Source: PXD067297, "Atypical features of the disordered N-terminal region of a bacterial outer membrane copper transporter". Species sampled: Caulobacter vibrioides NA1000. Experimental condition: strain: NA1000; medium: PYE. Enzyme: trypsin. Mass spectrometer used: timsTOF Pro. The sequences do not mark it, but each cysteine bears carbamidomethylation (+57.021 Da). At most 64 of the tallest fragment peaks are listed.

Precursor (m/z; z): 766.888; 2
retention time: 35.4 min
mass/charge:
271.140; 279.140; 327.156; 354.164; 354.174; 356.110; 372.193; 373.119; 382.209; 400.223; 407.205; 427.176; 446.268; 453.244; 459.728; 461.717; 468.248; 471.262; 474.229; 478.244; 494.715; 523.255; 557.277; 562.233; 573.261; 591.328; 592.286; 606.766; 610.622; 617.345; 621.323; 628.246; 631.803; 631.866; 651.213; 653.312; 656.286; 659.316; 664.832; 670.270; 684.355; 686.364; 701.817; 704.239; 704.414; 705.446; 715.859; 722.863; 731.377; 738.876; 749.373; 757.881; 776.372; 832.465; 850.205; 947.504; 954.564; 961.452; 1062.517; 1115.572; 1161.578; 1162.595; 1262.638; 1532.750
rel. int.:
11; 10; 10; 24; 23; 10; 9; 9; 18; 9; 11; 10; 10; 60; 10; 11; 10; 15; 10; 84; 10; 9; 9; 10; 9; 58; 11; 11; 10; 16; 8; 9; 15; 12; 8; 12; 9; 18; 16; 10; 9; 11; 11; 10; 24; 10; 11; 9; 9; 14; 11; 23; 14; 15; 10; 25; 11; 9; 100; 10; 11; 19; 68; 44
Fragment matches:
407.205	y3 +TMR
478.244	y4 +A
591.328	y5 +I
704.414	y6 +L
832.465	y7 +Q
947.504	y8 +D
1062.517	y9 +D
1161.578	y10 +V
1262.638	y11 +T
731.377	y13 2+ +AQ
271.140	b3 +AAQ
372.193	b4 +T
471.262	b5 +V
523.255	y9-NH3 2+
722.863	y13-NH3 2+
354.174	b4-H2O
453.244	b5-H2O
757.881	p-H2O 2+
Proposed peptide: AAQTVDDQLIATMR - 99%
Modified residues: none
Monoisotopic mass: 1531.7664 Da
Intensity explained: 50%
Cleavages seen: 10 of 13
Species: Caulobacter vibrioides